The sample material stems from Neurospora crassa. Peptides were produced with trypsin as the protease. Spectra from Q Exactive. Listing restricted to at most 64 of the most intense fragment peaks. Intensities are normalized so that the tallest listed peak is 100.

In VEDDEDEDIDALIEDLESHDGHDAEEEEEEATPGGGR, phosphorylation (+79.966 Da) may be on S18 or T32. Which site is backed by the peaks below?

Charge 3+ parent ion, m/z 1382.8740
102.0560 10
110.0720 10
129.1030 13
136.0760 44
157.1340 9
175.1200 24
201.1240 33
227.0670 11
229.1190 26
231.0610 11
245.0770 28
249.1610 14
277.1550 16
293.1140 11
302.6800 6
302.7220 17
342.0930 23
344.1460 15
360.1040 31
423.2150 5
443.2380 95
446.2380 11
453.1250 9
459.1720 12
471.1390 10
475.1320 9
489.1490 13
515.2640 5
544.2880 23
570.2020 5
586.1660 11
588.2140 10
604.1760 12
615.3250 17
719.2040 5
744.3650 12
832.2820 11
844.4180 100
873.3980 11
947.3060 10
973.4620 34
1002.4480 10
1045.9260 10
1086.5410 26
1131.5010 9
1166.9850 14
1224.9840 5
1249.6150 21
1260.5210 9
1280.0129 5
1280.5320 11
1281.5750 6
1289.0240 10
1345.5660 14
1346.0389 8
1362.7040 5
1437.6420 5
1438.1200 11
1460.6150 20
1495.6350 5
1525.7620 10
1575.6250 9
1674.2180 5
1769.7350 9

y_6 at 544.2880, y_7 at 615.3250 and y_14 at 1460.6150 can be matched with the modification on S18, but not with it on T32. Site = S18; peptide = VEDDEDEDIDALIEDLES[Phospho]HDGHDAEEEEEEATPGGGR.

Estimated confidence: near certain
Fragment ions:
m/z 175.1200: y_1
m/z 443.2380: y_5
m/z 544.2880: y_6
m/z 615.3250: y_7
m/z 744.3650: y_8
m/z 873.3980: y_9
m/z 1002.4480: y_10
m/z 1131.5010: y_11
m/z 1260.5210: y_12
m/z 1460.6150: y_14
m/z 1575.6250: y_15
m/z 1769.7350: y_17
m/z 229.1190: b_2
m/z 344.1460: b_3
m/z 459.1720: b_4
m/z 588.2140: b_5
m/z 832.2820: b_7
m/z 947.3060: b_8
m/z 1045.9260: y_20-H3PO4^2+
m/z 1166.9850: y_22-H3PO4^2+
m/z 1289.0240: y_24-H3PO4^2+
m/z 1345.5660: y_25-H3PO4^2+
m/z 1437.6420: y_27-H3PO4^2+
m/z 570.2020: b_5-H2O
m/z 201.1240: a_2
m/z 227.0670: internal ED-H2O
m/z 231.0610: internal DD
m/z 245.0770: internal ED
m/z 342.0930: internal EDD-H2O
m/z 360.1040: internal EDD
m/z 475.1320: internal DDED
m/z 489.1490: internal EDDE
m/z 102.0560: imm. E
m/z 110.0720: imm. H